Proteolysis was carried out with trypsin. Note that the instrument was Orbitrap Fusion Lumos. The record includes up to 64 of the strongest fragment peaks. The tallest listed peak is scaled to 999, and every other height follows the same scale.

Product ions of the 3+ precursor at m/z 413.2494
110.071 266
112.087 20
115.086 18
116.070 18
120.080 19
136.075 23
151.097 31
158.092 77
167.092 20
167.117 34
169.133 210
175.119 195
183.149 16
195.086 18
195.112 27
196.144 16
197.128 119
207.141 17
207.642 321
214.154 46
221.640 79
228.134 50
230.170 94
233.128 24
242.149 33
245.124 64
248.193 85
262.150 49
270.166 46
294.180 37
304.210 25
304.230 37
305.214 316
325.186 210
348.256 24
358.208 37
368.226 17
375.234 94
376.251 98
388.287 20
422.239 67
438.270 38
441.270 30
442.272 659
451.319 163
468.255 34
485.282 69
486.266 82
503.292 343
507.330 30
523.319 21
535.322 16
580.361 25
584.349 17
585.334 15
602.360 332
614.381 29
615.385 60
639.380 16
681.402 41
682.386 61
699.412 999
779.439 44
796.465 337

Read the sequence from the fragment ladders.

The neutral mass calculated from the precursor m/z 413.2494 and charge 3+ is 1236.726 Da.

Here is the y series, read from the C-terminus and starting from water plus a proton (19.018):
y1 175.119: +156.101 = R
y2 262.150: +87.031 = S
y3 375.234: +113.084 = L/I
y4 503.292: +128.058 = Q
y5 602.360: +99.068 = V
y6 699.412: +97.052 = P
y7 796.465: +97.053 = P
Difference between MH+ and the last y ion: 441.27 = H with the terminal +304.21

The match is the peptide (+304.21)-HPPVQLSR. Its calculated mass is 1236.726 Da. Telling L from I takes more than these masses.

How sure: 99%
Fragment matches: 175.12 is y1, 262.15 is y2, 375.23 is y3, 503.29 is y4, 602.36 is y5, 699.41 is y6, 796.47 is y7, 442.27 is b1, 221.64 is b1^2, 270.17 is b2^2, 368.23 is b4^2, 158.09 is y1-17, 245.12 is y2-17, 358.21 is y3-17, 485.28 is y4-18, 486.27 is y4-17, 584.35 is y5-18, 585.33 is y5-17, 681.40 is y6-18, 682.39 is y6-17, 779.44 is y7-17, 167.12 is internal-PP-28, 169.13 is internal-PV-28, 195.11 is internal-PP, 197.13 is internal-PV, 214.15 is internal-QL-28, 228.13 is internal-VQ, 242.15 is internal-QL, 294.18 is internal-PPV, 325.19 is internal-PVQ, 422.24 is internal-PPVQ, 438.27 is internal-PVQL, 535.32 is internal-PPVQL, 110.07 is imm(H), 112.09 is imm(R-17), 305.21 is cleaved tag